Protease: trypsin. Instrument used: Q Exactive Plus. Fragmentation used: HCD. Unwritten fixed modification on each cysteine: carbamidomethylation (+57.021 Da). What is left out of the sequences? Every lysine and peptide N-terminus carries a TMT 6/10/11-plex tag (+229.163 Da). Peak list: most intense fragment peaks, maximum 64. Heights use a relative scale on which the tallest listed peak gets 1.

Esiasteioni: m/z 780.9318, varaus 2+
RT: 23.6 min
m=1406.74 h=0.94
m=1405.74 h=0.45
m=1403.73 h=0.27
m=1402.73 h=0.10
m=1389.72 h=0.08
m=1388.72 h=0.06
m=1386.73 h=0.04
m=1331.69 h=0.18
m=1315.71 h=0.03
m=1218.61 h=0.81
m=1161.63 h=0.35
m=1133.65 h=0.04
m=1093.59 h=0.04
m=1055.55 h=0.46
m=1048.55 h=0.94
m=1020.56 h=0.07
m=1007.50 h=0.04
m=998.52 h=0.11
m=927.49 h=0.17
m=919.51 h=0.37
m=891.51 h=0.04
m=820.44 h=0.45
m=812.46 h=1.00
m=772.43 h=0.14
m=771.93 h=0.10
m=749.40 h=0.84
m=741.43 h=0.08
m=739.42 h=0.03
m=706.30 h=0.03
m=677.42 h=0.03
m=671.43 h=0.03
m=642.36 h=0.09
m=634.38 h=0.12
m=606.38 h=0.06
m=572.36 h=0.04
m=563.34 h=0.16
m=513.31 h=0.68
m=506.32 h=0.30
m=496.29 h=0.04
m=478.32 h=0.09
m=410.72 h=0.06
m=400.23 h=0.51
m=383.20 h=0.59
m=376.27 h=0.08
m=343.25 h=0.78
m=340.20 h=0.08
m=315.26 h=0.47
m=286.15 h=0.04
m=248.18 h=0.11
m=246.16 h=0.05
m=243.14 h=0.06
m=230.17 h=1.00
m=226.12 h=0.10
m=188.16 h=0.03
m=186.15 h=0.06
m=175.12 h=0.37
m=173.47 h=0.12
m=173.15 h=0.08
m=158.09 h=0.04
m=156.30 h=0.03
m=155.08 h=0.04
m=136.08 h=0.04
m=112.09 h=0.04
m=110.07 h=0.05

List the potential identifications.
LYGADAVEIPGAR
Estimated confidence: firm, 99%

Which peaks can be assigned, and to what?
[(230.17, "tag ion"), (812.46, "y8+"), (1048.55, "b8+"), (749.40, "b5+"), (1218.61, "y12+"), (343.25, "b1+"), (513.31, "y5+"), (383.20, "y4-NH3+"), (400.23, "y4+"), (315.26, "a1+"), (1055.55, "y11+"), (820.44, "b6+"), (175.12, "y1+"), (919.51, "b7+"), (1161.63, "b9+"), (506.32, "b2+"), (927.49, "y9+"), (563.34, "b3+"), (772.43, "precursor-H2O++ iso1"), (634.38, "b4+"), (998.52, "y10+"), (771.93, "precursor-H2O++"), (226.12, "int. PGA"), (478.32, "a2+"), (642.36, "y6+"), (741.43, "y7+"), (1020.56, "a8+"), (606.38, "a4+"), (246.16, "y2+"), (1133.65, "a9+"), (155.08, "int. PG"), (891.51, "a7+"), (158.09, "y1-NH3+"), (286.15, "y3-NH3+"), (136.08, "immonium Y"), (496.29, "y5-NH3+"), (112.09, "immonium R-NH3"), (1315.71, "b11+")]

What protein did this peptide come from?
Dl-glycerol-3-phosphatase-like protein (CTHT_0059930, G0SEW4, Chaetomium thermophilum), residues 89 to 101.

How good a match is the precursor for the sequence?
Theory gives m/z 780.9328; the error is then -1.3 ppm.